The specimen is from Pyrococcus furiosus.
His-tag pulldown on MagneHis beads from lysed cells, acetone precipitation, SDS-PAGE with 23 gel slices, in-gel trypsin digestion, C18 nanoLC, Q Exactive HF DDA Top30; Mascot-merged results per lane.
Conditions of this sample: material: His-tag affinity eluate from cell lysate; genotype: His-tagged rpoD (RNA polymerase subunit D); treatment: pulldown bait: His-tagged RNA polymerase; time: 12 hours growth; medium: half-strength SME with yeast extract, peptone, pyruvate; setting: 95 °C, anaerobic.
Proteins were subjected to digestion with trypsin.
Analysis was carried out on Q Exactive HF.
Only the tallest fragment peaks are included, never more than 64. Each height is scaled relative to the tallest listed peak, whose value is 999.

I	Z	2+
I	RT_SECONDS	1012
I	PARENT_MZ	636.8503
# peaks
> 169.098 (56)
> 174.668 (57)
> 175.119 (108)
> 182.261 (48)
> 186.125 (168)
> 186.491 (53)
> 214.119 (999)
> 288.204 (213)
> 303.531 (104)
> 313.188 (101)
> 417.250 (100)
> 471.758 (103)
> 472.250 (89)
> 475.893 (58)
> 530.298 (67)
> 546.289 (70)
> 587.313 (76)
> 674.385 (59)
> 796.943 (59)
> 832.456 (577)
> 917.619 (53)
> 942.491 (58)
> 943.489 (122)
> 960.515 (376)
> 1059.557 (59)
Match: VNVQGTKEEIR
Estimated probability: 99%
Molecular formula: C53H93N17O19
Theoretical neutral mass: 1271.6834 Da
Error: +2.1 ppm
Matched intensity: 84%
Neutral mass: 1271.686 Da
Assignments:
214.12  b2
832.46  y7
960.52  y8
288.20  y2
186.13  a2
943.49  y8-NH3
175.12  y1
471.76  y8-H2O++
313.19  b3
417.25  y3
472.25  y8-NH3++
587.31  y10++
546.29  y4
530.30  y9++
674.39  y5